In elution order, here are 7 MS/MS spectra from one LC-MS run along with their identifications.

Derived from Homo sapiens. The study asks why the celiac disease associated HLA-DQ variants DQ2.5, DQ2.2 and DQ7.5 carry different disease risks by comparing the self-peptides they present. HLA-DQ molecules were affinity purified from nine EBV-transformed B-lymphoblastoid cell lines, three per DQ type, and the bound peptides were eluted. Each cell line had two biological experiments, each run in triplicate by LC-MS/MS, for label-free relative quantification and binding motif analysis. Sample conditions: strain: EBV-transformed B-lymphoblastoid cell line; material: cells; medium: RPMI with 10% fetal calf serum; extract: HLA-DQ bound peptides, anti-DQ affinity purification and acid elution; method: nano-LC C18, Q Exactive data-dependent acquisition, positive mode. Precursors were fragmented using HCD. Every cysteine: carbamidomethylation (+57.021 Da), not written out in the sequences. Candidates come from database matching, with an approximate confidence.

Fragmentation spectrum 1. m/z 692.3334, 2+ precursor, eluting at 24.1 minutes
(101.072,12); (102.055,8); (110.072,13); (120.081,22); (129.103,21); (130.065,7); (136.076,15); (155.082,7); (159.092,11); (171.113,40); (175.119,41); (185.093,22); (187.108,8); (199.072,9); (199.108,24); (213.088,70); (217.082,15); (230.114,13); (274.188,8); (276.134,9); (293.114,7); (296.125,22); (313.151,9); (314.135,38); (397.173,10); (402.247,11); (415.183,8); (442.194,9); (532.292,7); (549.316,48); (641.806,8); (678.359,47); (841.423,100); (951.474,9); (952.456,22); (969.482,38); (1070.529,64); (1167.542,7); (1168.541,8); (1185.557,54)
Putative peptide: TPDTQYEFQVR (0.99)
Backbone bonds with an ion: 10 of 10; Taxon: Homo sapiens
Matched peaks: 841.423 -> y6 | 213.088 -> PD internal | 1070.529 -> y8 | 1185.557 -> y9 | 549.316 -> y4 | 678.359 -> y5 | 175.119 -> y1 | 171.113 -> a2 | 314.135 -> b3 | 969.482 -> y7 | 199.108 -> b2 | 120.081 -> Imm-F | 296.125 -> b3-H2O | 185.093 -> PD-CO internal | 952.456 -> y7-NH3 | 217.082 -> DT internal | 136.076 -> Imm-Y | 230.114 -> TQ internal | 101.072 -> Imm-Q | 402.247 -> y3 | 397.173 -> b4-H2O | 442.194 -> PDTQ internal | 951.474 -> y7-H2O | 199.072 -> DT-H2O internal | 276.134 -> FQ internal | 274.188 -> y2 | 415.183 -> b4 | 1168.541 -> y9-NH3 | 102.055 -> Imm-E | 641.806 -> y10++ | 532.292 -> y4-NH3 | 293.114 -> YE internal | 1167.542 -> y9-H2O

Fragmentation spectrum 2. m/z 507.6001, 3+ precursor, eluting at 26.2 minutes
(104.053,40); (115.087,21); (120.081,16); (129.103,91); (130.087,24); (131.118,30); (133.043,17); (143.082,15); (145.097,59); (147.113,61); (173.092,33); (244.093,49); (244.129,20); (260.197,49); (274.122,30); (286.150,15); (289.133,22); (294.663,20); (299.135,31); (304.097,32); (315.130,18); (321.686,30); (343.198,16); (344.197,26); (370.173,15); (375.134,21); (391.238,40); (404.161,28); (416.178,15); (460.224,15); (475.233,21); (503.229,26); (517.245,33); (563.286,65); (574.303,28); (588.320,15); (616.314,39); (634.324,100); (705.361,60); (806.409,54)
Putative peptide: ICKDVVTAAGDMLK (0.99)
Backbone bonds with an ion: 10 of 13; Taxon: Homo sapiens
Matched peaks: 634.324 -> y6 | 129.103 -> y1-H2O | 563.286 -> y5 | 147.113 -> y1 | 705.361 -> y7 | 145.097 -> TA-CO internal | 806.409 -> y8 | 244.093 -> AGD internal | 260.197 -> y2 | 104.053 -> Imm-M | 391.238 -> y3 | 616.314 -> b5 | 173.092 -> TA internal | 517.245 -> b4 | 304.097 -> GDM internal | 274.122 -> b2 | 404.161 -> CKD internal | 503.229 -> CKDV internal | 130.087 -> y1-NH3 | 289.133 -> CK internal | 375.134 -> AGDM internal | 115.087 -> AA-CO internal | 244.129 -> KD internal | 315.130 -> AAGD internal | 133.043 -> Imm-C(cam) | 343.198 -> KDV internal | 143.082 -> AA internal | 588.320 -> a5

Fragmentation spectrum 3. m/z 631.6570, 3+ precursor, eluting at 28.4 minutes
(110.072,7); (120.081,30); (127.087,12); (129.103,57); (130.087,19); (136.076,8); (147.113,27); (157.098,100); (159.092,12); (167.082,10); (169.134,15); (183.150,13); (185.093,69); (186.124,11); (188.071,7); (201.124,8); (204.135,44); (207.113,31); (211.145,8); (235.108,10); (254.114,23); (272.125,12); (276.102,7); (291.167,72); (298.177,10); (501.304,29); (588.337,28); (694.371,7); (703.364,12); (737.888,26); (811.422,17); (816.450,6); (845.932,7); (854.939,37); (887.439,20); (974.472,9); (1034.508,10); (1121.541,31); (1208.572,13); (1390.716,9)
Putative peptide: SPSFSWRTQIDSPLSGK (0.99)
Backbone bonds with an ion: 11 of 16; Taxon: Homo sapiens
Matched peaks: 157.098 -> a2 | 291.167 -> y3 | 185.093 -> b2 | 129.103 -> y1-H2O | 204.135 -> y2 | 854.939 -> y15++ | 207.113 -> SF-CO internal | 120.081 -> Imm-F | 501.304 -> y5 | 588.337 -> y6 | 147.113 -> y1 | 737.888 -> y13++ | 254.114 -> b3-H2O | 130.087 -> y1-NH3 | 811.422 -> y14++ | 183.150 -> PL-CO internal | 703.364 -> y7 | 272.125 -> b3 | 159.092 -> Imm-W | 186.124 -> y2-H2O | 167.082 -> b2-H2O | 298.177 -> SPL internal | 235.108 -> SF internal | 211.145 -> PL internal | 201.124 -> LS internal | 694.371 -> y12++ | 845.932 -> y15-H2O++ | 816.450 -> y8

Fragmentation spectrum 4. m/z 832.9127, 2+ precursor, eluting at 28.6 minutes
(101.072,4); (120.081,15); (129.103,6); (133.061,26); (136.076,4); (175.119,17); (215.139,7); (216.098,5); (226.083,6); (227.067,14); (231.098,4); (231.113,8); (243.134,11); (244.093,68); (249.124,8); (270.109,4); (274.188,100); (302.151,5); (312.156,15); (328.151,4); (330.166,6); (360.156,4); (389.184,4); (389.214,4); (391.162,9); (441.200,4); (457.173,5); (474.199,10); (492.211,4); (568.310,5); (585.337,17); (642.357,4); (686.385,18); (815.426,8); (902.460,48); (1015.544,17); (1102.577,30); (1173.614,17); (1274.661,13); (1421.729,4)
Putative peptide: DQFTASISETPVDVR (0.99)
Backbone bonds with an ion: 12 of 14; Taxon: Homo sapiens
Matched peaks: 274.188 -> y2 | 244.093 -> b2 | 902.460 -> y8 | 1102.577 -> y10 | 686.385 -> y6 | 1015.544 -> y9 | 585.337 -> y5 | 1173.614 -> y11 | 175.119 -> y1 | 120.081 -> Imm-F | 312.156 -> PVD internal | 227.067 -> b2-NH3 | 1274.661 -> y12 | 474.199 -> b4-H2O | 391.162 -> b3 | 815.426 -> y7 | 231.113 -> FT-H2O internal | 249.124 -> FT internal | 226.083 -> b2-H2O | 330.166 -> ISE internal | 216.098 -> a2 | 568.310 -> y5-NH3 | 389.214 -> y3 | 231.098 -> ET internal | 1421.729 -> y13 | 328.151 -> ETP internal | 492.211 -> b4 | 101.072 -> Imm-Q

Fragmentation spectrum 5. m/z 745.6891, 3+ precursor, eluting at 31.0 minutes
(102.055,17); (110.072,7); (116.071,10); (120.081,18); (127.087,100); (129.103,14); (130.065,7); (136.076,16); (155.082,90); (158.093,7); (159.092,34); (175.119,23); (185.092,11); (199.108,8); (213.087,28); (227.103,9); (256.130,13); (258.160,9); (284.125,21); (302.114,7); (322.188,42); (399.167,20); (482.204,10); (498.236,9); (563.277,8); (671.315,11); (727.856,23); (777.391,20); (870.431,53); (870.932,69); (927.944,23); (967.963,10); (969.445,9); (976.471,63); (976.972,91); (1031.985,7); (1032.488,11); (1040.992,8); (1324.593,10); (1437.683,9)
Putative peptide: GPEPDWVLSEREQFNEFR (0.99)
Backbone bonds with an ion: 11 of 17; Taxon: Homo sapiens
Matched peaks: 127.087 -> a2 | 976.972 -> y15++ 13C | 155.082 -> b2 | 870.932 -> y13++ 13C | 976.471 -> y15++ | 870.431 -> y13++ | 322.188 -> y2 | 159.092 -> Imm-W | 213.087 -> PD internal | 727.856 -> y11++ | 175.119 -> y1 | 927.944 -> y14++ | 284.125 -> b3 | 777.391 -> y12++ | 399.167 -> PDW internal | 120.081 -> Imm-F | 102.055 -> Imm-E | 256.130 -> a3 | 185.092 -> PD-CO internal | 1032.488 -> y16-NH3++ | 671.315 -> y10++ | 1324.593 -> y10-NH3 | 967.963 -> y15-NH3++ | 227.103 -> PE internal | 1437.683 -> y11-NH3 | 969.445 -> y7 | 498.236 -> PDWV internal | 1040.992 -> y16++ | 563.277 -> y8++ | 199.108 -> PE-CO internal | 1031.985 -> y16-H2O++ | 302.114 -> DW internal | 158.093 -> y1-NH3

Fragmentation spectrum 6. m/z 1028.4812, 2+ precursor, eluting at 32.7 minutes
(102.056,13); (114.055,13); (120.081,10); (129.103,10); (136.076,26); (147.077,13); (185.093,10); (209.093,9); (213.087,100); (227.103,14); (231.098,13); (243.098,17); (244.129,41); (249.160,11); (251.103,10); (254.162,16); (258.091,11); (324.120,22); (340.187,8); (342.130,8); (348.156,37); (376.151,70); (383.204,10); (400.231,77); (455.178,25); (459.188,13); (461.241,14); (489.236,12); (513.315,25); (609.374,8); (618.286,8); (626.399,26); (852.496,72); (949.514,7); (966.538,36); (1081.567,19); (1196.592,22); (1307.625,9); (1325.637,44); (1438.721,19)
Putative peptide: (ac)-AEPDYIEDDNPELIRPQ (0.99)
Backbone bonds with an ion: 14 of 16; Taxon: Homo sapiens
Matched peaks: 213.087 -> PD internal | 400.231 -> y3 | 852.496 -> y7 | 376.151 -> PDY internal | 1325.637 -> y11 | 244.129 -> y2 | 966.538 -> y8 | 626.399 -> y5 | 136.076 -> Imm-Y | 513.315 -> y4 | 455.178 -> b4 | 324.120 -> EPD-H2O internal | 1196.592 -> y10 | 1438.721 -> y12 | 1081.567 -> y9 | 243.098 -> b2 | 254.162 -> RP internal | 227.103 -> y2-NH3 | 147.077 -> y1 | 102.056 -> Imm-E | 114.055 -> b1 | 489.236 -> PDYI internal | 383.204 -> y3-NH3 | 185.093 -> PD-CO internal | 1307.625 -> y11-H2O | 340.187 -> PEL internal | 609.374 -> y5-NH3 | 342.130 -> EPD internal | 949.514 -> y8-NH3

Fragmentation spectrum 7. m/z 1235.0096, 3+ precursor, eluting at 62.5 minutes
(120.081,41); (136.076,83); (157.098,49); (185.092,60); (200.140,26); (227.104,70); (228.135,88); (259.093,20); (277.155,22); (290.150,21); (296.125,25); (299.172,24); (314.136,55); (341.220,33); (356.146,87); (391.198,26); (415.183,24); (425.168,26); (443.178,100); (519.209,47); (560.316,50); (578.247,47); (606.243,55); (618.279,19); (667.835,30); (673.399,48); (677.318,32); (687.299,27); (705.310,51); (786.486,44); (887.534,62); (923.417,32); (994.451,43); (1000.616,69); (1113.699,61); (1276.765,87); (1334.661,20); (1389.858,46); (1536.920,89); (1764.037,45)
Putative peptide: SPEEYVFAALNLYTDIINIFLYILTIIGRAKE (0.99)
Backbone bonds with an ion: 18 of 31; Taxon: Homo sapiens
Matched peaks: 443.178 -> b4 | 1536.920 -> y13 | 228.135 -> LN internal | 1276.765 -> y11 | 356.146 -> PEE internal | 136.076 -> Imm-Y | 227.104 -> PE internal | 1000.616 -> y9 | 887.534 -> y8 | 1113.699 -> y10 | 185.092 -> b2 | 606.243 -> b5 | 314.136 -> b3 | 705.310 -> b6 | 560.316 -> y5 | 157.098 -> a2 | 673.399 -> y6 | 519.209 -> PEEY internal | 578.247 -> a5 | 1389.858 -> y12 | 1764.037 -> y15 | 786.486 -> y7 | 994.451 -> b9 | 120.081 -> Imm-F | 341.220 -> LNL internal | 677.318 -> a6 | 923.417 -> b8 | 687.299 -> b6-H2O | 391.198 -> NLY internal | 200.140 -> AK internal | 425.168 -> b4-H2O | 296.125 -> b3-H2O | 299.172 -> ALN internal | 415.183 -> a4 | 277.155 -> LY internal | 290.150 -> FAA internal | 1334.661 -> b12 | 259.093 -> EE internal | 618.279 -> PEEYV internal